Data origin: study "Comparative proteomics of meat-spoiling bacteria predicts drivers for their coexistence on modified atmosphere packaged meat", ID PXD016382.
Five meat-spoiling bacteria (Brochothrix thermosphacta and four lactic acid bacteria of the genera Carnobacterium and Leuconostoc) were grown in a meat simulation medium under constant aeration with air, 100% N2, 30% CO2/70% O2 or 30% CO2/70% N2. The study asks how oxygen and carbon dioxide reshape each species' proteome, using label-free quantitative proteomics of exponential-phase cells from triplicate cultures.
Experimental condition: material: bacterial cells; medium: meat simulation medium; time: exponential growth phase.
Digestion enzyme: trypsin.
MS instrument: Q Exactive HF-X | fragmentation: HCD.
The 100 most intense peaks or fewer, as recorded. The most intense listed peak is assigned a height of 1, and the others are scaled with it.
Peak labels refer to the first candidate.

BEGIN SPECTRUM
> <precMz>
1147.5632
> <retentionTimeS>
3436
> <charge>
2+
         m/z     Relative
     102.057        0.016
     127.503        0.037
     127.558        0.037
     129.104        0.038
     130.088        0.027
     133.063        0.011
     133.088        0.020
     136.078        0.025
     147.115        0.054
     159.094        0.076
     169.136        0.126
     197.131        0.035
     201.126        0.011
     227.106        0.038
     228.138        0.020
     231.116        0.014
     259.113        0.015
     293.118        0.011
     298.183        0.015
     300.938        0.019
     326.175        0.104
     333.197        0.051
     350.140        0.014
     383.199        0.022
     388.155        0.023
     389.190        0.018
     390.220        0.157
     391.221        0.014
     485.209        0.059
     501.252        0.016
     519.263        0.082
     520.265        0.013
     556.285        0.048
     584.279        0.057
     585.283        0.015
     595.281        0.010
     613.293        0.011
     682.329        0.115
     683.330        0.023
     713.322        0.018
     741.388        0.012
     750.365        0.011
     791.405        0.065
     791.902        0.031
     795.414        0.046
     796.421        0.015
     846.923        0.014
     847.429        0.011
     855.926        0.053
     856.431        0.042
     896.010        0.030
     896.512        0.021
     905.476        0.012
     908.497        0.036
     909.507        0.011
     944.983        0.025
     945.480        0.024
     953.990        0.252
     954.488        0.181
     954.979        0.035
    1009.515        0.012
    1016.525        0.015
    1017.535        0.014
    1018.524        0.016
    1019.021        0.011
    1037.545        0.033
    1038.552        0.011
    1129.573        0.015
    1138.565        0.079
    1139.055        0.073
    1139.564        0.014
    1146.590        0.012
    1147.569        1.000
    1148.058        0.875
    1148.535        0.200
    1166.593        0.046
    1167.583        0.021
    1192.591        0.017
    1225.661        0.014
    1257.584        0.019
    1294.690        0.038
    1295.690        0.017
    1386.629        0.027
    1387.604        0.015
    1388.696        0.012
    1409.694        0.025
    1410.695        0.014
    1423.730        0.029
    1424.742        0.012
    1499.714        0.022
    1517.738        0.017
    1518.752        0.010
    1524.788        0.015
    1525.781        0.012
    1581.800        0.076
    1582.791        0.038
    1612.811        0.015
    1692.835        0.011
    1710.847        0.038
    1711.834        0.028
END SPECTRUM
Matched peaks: y1 147.115, y2 333.197, y3 390.220, y4 519.263, y5 682.329, y6 795.414, y7 908.497, y8 1037.545, y9 1166.593, y10 1294.690, y11 1423.730, y12 1524.788, y13 1581.800, y13²⁺ 791.405, y14 1710.847, y14²⁺ 855.926, y16²⁺ 953.990, b2 259.113, b3 388.155, b4 485.209, b5 584.279, b6 713.322, b11 1257.584, b12 1386.629, b13 1499.714, b13²⁺ 750.365, b14 1612.811, y1-H2O 129.104, y1-NH3 130.088, y4-H2O 501.252, y14-H2O 1692.835, y14-H2O²⁺ 846.923, y16-H2O²⁺ 944.983, y17-H2O²⁺ 1009.515, a2 231.116, a5 556.285, precursor-H2O²⁺ 1138.565, precursor²⁺ 1147.569, int PV-CO 169.136, int PV 197.131, int EP 227.106, int YE 293.118, int EPV 326.175, int YEG 350.140, int PVEG 383.199, int PVEGTE 613.293, imm. E 102.057, imm. Y 136.078, imm. W 159.094, y3 M+1 391.221, y4 M+1 520.265, b5 M+1 585.283, y5 M+1 683.330, y13²⁺ M+1 791.902, y6 M+1 796.421, y14-H2O²⁺ M+1 847.429, y14²⁺ M+1 856.431, y7 M+1 909.507, y16-H2O²⁺ M+1 945.480, y16²⁺ M+1 954.488, y8 M+1 1038.552, y10 M+1 1295.690, y11 M+1 1424.742, y12 M+1 1525.781, y13 M+1 1582.791
Top hit: [Gln->pyro-Glu]-QFEPVEGTEKEELLYEGWK - very high, 99%
Chemical formula: C106H152N22O35; Monoisotopic mass: 2293.0790 Da; Error: +14.3 ppm; Matched intensity: 68%; Bonds covered: 17 of 18; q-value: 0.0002; Source protein: Glycerol kinase (glpK, A0A1D2L3N7); Residues whose order the peaks leave open: Q1-F2